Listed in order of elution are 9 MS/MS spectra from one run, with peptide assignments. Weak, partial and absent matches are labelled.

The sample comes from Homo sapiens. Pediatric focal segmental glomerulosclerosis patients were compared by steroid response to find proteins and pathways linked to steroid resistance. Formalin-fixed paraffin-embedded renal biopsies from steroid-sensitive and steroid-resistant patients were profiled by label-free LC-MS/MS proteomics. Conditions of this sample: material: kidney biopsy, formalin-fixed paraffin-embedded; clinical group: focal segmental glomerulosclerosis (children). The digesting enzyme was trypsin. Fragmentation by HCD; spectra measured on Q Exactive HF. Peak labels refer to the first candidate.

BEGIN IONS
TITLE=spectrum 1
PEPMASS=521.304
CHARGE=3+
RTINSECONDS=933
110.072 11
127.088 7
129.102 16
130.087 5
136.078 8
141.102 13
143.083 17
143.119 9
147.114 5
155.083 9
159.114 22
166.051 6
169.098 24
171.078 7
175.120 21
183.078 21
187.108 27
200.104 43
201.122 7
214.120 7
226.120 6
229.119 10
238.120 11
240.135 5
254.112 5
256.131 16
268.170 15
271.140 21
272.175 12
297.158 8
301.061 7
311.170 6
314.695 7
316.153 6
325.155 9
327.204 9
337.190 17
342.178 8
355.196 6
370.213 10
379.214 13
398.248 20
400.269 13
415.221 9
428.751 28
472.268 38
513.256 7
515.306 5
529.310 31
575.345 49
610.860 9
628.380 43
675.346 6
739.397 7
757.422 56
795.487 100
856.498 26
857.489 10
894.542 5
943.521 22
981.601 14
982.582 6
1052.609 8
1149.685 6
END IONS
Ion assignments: no assignments
Leading candidate: unassigned

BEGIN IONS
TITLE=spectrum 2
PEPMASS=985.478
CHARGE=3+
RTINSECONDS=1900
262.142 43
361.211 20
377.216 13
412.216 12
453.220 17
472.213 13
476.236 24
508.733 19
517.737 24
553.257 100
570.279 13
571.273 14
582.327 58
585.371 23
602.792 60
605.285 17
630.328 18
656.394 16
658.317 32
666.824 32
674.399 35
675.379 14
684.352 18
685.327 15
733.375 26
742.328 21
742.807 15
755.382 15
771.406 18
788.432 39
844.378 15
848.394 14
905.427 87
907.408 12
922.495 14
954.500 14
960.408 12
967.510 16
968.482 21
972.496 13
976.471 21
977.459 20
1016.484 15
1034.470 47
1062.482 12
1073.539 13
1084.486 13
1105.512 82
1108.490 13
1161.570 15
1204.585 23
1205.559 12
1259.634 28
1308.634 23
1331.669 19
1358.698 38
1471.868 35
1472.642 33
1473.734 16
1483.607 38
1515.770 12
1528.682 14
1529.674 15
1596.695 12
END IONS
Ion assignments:
262.142 → y2 +DK
361.211 → y3 +V
476.236 → y4 +D
605.285 → y5 +E
733.375 → y6 +K
848.394 → y7 +D
905.427 → y8 +G
453.220 → y8²⁺
1034.470 → y9 +E
517.737 → y9²⁺
1105.512 → y10 +A
553.257 → y10²⁺
1204.585 → y11 +V
602.792 → y11²⁺
666.824 → y12²⁺ +Q
1483.607 → y13 +C(triox)
742.328 → y13²⁺
1596.695 → y14 +I
377.216 → b3 +KTF
674.399 → b6 +PTV
788.432 → b7 +N
1259.634 → b12
630.328 → b12²⁺
1358.698 → b13 +V
508.733 → y9-H2O²⁺
658.317 → y12-NH3²⁺
771.406 → b7-NH3
954.500 → b9-H2O
1016.484 → b19-H2O²⁺
571.273 → PSTGEV internal
Leading candidate: KTFPTVNPSTGEVIC(triox)QVAEGDKEDVDK
Match probability: 90%
Monoisotopic mass: 2953.3863 Da | Bond coverage: 17 of 26 | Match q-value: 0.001 | Source protein: Aldehyde dehydrogenase, mitochondrial (ALDH2, P05091) | Order taken from the database: K1-F3, P4-V6, P8-E12, D26-K27

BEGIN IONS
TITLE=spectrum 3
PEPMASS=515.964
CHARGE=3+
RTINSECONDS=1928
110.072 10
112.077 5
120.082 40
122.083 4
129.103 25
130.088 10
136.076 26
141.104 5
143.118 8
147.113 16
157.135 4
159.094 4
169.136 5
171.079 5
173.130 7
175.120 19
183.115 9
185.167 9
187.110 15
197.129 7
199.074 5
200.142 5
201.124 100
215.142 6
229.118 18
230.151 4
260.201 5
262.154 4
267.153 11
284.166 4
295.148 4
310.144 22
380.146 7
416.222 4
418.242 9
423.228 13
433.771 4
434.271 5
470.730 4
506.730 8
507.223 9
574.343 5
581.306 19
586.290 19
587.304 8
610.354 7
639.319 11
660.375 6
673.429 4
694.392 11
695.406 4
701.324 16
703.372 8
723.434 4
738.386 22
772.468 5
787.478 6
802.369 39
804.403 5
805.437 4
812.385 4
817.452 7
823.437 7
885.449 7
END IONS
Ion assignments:
175.120 → y1 +R
262.154 → y2 +S
418.242 → y3 +K(fo)
581.306 → y4 +Y
694.392 → y5 +L
823.437 → y6 +E
610.354 → b6
723.434 → b7 +I
187.110 → a2
136.076 → Imm-Y
Leading candidate: DVAKPVIELYK(fo)SR
Match probability: 75%

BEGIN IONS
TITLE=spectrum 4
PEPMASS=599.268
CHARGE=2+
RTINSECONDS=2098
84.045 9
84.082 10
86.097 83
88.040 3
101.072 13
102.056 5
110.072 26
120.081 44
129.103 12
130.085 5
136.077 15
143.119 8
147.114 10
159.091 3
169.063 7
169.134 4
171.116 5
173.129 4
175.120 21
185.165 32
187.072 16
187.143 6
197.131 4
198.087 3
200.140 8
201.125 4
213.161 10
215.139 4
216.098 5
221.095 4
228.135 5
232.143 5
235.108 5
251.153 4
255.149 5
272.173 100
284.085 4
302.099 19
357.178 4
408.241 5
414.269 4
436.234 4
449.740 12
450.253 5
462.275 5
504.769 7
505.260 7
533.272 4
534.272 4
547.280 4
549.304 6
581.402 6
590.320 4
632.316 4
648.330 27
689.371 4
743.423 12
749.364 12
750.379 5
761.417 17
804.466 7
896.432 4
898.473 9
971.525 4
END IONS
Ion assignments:
175.120 → y1 +R
272.173 → y2 +P
534.272 → y4 +FD
749.364 → y6 +TN
896.432 → y7 +F
187.072 → b2 +(fo)-SA
302.099 → b3 +D
255.149 → y2-NH3
169.063 → b2-H2O
88.040 → a1
120.081 → Imm-F
Leading candidate: (fo)-SADFTNFDPR
Match probability: 85%
Monoisotopic mass: 1196.5098 Da | Bond coverage: 6 of 9 | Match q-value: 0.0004 | Source protein: Carbonic anhydrase 2 (CA2, P00918) | Order taken from the database: S1-A2, T5-N6, F7-D8

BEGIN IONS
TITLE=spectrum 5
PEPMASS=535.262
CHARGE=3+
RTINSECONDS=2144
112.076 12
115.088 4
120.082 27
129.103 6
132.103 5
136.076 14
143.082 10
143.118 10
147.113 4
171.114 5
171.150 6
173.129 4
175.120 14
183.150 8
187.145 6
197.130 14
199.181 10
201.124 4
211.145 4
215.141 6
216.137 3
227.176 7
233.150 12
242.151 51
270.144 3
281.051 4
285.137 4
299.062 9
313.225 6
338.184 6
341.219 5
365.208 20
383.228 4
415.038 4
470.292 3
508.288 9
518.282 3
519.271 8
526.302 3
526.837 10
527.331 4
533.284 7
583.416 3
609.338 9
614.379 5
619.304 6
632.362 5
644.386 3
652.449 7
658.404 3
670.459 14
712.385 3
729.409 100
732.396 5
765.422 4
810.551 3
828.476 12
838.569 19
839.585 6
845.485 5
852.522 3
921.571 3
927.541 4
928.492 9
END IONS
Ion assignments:
175.120 → y1 +R
338.184 → y2 +Y
508.288 → y4 +GI
609.338 → y5 +T
765.422 → y6 +K(fo)
928.492 → y7 +Y
533.284 → y8²⁺ +H
120.082 → Imm-F
136.076 → Imm-Y
Leading candidate: EDFFHYK(fo)TGIYR
Match probability: 75%

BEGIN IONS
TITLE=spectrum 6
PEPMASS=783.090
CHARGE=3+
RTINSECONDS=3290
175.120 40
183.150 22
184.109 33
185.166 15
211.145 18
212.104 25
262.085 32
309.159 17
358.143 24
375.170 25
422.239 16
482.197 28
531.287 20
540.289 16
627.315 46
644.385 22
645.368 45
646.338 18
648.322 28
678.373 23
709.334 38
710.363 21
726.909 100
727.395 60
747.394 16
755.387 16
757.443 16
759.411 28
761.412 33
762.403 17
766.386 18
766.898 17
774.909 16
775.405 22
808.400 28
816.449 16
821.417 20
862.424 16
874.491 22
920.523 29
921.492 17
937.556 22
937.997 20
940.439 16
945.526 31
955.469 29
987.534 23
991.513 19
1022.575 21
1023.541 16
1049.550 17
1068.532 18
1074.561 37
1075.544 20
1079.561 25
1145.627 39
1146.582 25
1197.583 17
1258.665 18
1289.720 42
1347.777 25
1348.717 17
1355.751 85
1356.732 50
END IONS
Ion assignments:
175.120 → y1 +R
627.315 → y5
1022.575 → y9
540.289 → y10²⁺ +G
1289.720 → y12 +PL
645.368 → y12²⁺
759.411 → y14²⁺ +VE
262.085 → b2 +(cam)-M(ox)G
375.170 → b3 +L
531.287 → y10-H2O²⁺
Leading candidate: (cam)-M(ox)GLVDQLVEPLGPGLKPPEER
Match probability: 35%

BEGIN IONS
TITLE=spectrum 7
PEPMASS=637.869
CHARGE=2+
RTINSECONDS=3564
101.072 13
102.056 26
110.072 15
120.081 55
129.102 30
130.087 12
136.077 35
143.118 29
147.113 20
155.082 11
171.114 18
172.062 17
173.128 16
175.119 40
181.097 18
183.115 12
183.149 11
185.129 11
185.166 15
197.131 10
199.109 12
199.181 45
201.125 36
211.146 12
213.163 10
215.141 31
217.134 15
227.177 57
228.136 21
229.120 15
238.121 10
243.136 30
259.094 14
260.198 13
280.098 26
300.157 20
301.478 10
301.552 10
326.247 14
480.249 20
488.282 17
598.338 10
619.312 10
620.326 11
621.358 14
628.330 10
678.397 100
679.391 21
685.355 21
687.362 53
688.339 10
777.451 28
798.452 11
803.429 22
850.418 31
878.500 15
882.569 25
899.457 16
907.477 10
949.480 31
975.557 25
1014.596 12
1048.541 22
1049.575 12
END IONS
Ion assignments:
175.119 → y1 +R
678.397 → y6
777.451 → y7 +V
878.500 → y8 +T
975.557 → y9 +P
488.282 → y9²⁺
243.136 → b2 +(fo)-TL
300.157 → b3 +G
480.249 → b5-H2O
102.056 → a1
215.141 → a2
228.136 → GGL internal
136.077 → Imm-Y
Leading candidate: (fo)-TLGPTVGGLLYR
Match probability: 65%

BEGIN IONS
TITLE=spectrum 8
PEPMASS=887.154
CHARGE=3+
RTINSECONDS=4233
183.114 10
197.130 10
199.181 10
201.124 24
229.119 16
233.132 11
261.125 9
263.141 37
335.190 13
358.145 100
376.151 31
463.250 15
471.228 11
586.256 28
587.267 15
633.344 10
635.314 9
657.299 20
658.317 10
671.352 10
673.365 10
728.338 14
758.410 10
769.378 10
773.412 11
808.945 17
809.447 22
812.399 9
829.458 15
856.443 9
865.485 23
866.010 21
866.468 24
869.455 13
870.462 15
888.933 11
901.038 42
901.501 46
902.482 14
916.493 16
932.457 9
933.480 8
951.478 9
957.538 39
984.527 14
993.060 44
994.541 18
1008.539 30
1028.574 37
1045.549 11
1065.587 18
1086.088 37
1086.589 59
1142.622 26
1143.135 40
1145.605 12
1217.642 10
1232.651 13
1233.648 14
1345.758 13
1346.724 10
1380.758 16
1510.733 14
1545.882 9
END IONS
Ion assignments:
335.190 → y3 +STK
463.250 → y4 +Q
633.344 → y6 +AV
829.458 → y8 +PV
916.493 → y9 +S
1232.651 → y12 +SSK(me)
1345.758 → y13 +I
773.412 → y15²⁺ +AE
808.945 → y16²⁺ +A
865.485 → y17²⁺ +L
957.538 → y19²⁺ +LA
993.060 → y20²⁺ +A
1028.574 → y21²⁺ +A
1086.088 → y22²⁺ +D
1142.622 → y23²⁺ +L
229.119 → b2 +EV
376.151 → b3 +M(ox)
984.527 → y20-NH3²⁺
358.145 → b3-H2O
471.228 → b4-H2O
586.256 → b5-H2O
657.299 → b6-H2O
728.338 → b7-H2O
201.124 → a2
233.132 → M(ox)L-CO internal
261.125 → M(ox)L internal
809.447 → y16²⁺ isotope
1086.589 → y22²⁺ isotope
1233.648 → y12 isotope
Leading candidate: EVM(ox)LDAALALAAEISSK(me)SPVAVQSTK
Match probability: 85%
Monoisotopic mass: 2658.4150 Da | Bond coverage: 16 of 25 | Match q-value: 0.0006 | Source protein: Delta(3,5)-Delta(2,4)-dienoyl-CoA isomerase, mitochondrial (ECH1, Q13011) | Order taken from the database: E1-V2, L8-A9, A12-E13, S15-K17, P19-V20, A21-V22, S24-K26

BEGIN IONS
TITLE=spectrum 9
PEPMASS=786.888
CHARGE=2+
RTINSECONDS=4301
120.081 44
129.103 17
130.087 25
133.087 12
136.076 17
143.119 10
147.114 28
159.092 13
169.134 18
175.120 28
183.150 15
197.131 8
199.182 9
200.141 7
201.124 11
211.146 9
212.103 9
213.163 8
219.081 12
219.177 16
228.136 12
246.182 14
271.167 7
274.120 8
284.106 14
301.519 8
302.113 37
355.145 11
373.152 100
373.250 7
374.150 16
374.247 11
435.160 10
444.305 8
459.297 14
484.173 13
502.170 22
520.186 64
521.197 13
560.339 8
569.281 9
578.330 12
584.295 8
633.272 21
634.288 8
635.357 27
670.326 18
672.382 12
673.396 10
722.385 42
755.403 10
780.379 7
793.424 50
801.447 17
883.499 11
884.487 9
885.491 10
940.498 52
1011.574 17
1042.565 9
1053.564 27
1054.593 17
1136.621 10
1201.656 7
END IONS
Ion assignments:
147.114 → y1 +K
246.182 → y2 +V
374.247 → y3 +Q
578.330 → y5 +GF
635.357 → y6 +G
722.385 → y7 +S
793.424 → y8 +A
940.498 → y9 +F
1053.564 → y10 +L
302.113 → b2 +(fo)-SW
373.152 → b3 +A
520.186 → b4 +M(ox)
633.272 → b5 +L
129.103 → y1-H2O
130.087 → y1-NH3
1136.621 → y11-CH4SO
284.106 → b2-H2O
355.145 → b3-H2O
502.170 → b4-H2O
274.120 → a2
200.141 → QV-CO internal
219.081 → AM(ox) internal
228.136 → QV internal
120.081 → Imm-F
159.092 → Imm-W
Leading candidate: (fo)-SWAM(ox)LFASGGFQVK
Match probability: 90%
Monoisotopic mass: 1571.7443 Da | Bond coverage: 11 of 13 | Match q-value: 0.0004 | Source protein: Lambda-crystallin homolog (CRYL1, Q9Y2S2) | Order taken from the database: S1-W2, G10-F11